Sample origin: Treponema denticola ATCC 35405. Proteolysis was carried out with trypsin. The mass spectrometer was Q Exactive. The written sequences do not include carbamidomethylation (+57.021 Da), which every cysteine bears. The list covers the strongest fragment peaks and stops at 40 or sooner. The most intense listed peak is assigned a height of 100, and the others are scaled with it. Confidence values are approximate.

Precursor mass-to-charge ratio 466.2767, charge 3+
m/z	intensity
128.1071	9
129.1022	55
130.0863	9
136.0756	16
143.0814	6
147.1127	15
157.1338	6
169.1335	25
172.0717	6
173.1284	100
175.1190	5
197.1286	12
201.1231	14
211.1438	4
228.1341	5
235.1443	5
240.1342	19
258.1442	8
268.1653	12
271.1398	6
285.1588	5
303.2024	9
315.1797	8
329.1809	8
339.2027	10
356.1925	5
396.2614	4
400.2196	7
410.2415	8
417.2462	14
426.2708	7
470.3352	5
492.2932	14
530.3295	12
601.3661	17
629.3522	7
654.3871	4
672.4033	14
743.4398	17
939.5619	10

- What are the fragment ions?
  147.1127	y1 +K
303.2024	y3 +GV
417.2462	y4 +N
530.3295	y5 +L
601.3661	y6 +A
672.4033	y7 +A
743.4398	y8 +A
939.5619	y10 +PV
201.1231	b2 +SI
654.3871	b6
129.1022	y1-H2O
130.0863	y1-NH3
400.2196	y4-NH3
173.1284	a2
143.0814	internal AA
169.1335	internal PV-CO
172.0717	internal NG
197.1286	internal PV
228.1341	internal LN
240.1342	internal EK-H2O
258.1442	internal EK
268.1653	internal PVA
271.1398	internal NGV
339.2027	internal PVAA
356.1925	internal ALNG
396.2614	internal KPVA
410.2415	internal PVAAA

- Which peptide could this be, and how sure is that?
  SIEKPVAAALNGVK (confidence 99%)

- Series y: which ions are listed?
  y1, y3, y4, y5, y6, y7, y8 and y10.

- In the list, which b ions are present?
  b2 and b6.

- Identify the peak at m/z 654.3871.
  The peak at m/z 654.3871 is b6: the first 6 residues (SIEKPV), charge 1+.